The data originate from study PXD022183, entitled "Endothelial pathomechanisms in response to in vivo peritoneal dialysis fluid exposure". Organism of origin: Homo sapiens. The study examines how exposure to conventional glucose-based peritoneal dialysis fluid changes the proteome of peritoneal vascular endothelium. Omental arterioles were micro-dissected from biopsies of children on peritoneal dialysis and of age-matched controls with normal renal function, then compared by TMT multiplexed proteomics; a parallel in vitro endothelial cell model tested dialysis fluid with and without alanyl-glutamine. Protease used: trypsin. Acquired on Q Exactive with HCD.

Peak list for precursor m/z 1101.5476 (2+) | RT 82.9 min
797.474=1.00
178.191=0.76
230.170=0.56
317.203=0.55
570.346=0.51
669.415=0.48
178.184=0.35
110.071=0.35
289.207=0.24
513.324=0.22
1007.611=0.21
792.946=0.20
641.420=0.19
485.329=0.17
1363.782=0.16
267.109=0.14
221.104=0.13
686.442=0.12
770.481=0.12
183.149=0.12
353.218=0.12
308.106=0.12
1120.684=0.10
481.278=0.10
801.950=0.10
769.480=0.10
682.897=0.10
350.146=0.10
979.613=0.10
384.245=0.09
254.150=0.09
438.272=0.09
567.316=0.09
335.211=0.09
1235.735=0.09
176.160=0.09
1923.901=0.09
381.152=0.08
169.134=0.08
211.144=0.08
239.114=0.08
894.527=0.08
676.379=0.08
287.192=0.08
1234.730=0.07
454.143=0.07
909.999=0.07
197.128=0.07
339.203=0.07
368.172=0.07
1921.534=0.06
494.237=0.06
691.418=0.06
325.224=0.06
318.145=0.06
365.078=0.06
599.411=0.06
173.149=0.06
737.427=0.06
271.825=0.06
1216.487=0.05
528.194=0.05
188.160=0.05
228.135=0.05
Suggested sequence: [+229.1629]-SPVGVQPILNEHTFC[+57.0215]AGM[+15.9949]
Chance of being right: 0.70
Next best: [+229.1629]-SPVGVQPILNEH[+15.9949]TFC[+57.0215]AGM - 0.30
The doubt is over which residue is modified.
Source protein: Haptoglobin (HP, P00738)
Location: 326-343
Precursor neutral mass: 2201.081 Da
Identified fragments for the leading candidate:
110.071,immonium H
169.134,int(PV-CO)
183.149,int(PI-CO)
197.128,int(PV)
211.144,int(PI)
221.104,int(HT-H2O)
228.135,int(VQ)
230.170,cleaved tag
239.114,int(HT)
254.150,int(PVG)
267.109,int(EH)
289.207,a1
308.106,int(FC[+57.0215])
317.203,b1
339.203,int(QPI)
353.218,int(PVGV)
381.152,int(NEH)
438.272,int(VQPI)
454.143,y4
481.278,int(PVGVQ)
485.329,a3
494.237,int(LNEH)
513.324,b3
567.316,int(PILNE)
570.346,b4
641.420,a5
669.415,b5
769.480,a6
797.474,b6
894.527,b7
979.613,a8
1007.611,b8
1234.730,b10
1235.735,b10 isotope
1363.782,b11